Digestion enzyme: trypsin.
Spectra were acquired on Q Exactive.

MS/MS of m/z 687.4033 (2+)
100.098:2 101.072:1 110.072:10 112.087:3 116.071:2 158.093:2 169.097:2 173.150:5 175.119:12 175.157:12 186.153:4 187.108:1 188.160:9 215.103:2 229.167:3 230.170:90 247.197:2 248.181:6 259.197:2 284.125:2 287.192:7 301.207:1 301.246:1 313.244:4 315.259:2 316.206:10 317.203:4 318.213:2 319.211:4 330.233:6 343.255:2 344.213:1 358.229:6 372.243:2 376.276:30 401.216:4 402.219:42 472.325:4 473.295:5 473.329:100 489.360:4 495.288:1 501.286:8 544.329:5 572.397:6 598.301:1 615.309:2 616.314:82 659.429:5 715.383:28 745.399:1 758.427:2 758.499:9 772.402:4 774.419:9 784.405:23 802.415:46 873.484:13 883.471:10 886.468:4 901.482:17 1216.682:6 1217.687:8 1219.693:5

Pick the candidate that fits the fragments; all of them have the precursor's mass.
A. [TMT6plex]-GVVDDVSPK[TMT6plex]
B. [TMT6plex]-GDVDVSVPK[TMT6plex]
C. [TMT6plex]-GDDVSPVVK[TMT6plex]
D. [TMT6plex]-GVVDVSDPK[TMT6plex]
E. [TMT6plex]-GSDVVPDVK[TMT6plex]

Which one? B, [TMT6plex]-GDVDVSVPK[TMT6plex]. How many b and y ions match? 6 for A, 12 for B, 5 for C, 4 for D and 3 for E.

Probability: 99%
Ion assignments:
internal VS-H2O: 169.097
internal VS: 187.108
internal DV: 215.103
tag ion: 230.170
a1: 259.197
b1: 287.192
y1: 376.276
b2: 402.219
a3: 473.295
y2: 473.329
b3: 501.286
y3: 572.397
b4-H2O: 598.301
b4: 616.314
y4: 659.429
b5: 715.383
y5: 758.499
a6: 774.419
b6-H2O: 784.405
b6: 802.415
a7: 873.484
b7-H2O: 883.471
b7: 901.482